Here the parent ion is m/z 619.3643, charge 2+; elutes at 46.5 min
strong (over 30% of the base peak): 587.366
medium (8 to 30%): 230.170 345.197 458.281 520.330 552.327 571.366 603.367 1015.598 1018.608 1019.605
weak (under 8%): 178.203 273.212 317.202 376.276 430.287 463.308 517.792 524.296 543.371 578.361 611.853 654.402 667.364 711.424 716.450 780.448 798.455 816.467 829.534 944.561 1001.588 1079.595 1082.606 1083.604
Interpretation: [TMT6plex]-DLLM[Oxidation]GSK[TMT6plex] (prob. 99%)
Modified residues: a TMT 6/10/11-plex tag on the N-terminus, oxidation on M4 and a TMT 6/10/11-plex tag on K7
Elemental formula: C48[13C]8H98N10[15N]2O16S
Protein match: Choline dehydrogenase, mitochondrial (Chdh, Q8BJ64)
Species: Mus musculus
Measured neutral mass: 1236.714 Da
Peak assignments: 230.170 = intact tag, 317.202 = a1, 345.197 = b1, 376.276 = y1, 430.287 = a2, 458.281 = b2, 463.308 = y2, 520.330 = y3, 543.371 = a3, 571.366 = b3, 587.366 = precursor-CH4SO++, 603.367 = y4-CH4SO, 654.402 = b4-CH4SO, 667.364 = y4, 711.424 = b5-CH4SO, 716.450 = y5-CH4SO, 780.448 = y5, 798.455 = b6-CH4SO, 829.534 = y6-CH4SO

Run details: The sample derives from Mus musculus. Conditions of this sample: run type: fraction series; material: liver; genotype: Hlcs floxed; time: 24 h fasted; tmt mix: eGFP-injected control and iCre-injected Hlcs liver knockout; fraction: 8. Proteolysis: trypsin. Peptides were fragmented with HCD and the spectra were recorded on Orbitrap Fusion Lumos.